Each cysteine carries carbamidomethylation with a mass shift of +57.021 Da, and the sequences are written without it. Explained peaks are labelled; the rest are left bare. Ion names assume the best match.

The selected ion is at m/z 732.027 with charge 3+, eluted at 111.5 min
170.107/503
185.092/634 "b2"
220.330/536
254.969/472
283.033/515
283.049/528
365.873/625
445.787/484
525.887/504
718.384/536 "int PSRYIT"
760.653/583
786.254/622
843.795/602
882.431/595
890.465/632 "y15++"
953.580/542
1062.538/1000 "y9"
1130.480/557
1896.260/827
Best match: SPDDPSRYITPNELADLYK
Confidence: low
Measured neutral mass: 2193.059 Da

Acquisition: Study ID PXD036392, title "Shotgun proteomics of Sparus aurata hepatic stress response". The biological source of the sample is Sparus aurata. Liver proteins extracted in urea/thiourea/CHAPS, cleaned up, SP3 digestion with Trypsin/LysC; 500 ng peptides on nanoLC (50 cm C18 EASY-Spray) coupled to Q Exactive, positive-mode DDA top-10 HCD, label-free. Sample details: material: liver; trial: overcrowding; time: 54 days. Enzymatic digestion was performed using trypsin. MS/MS acquired on Q Exactive.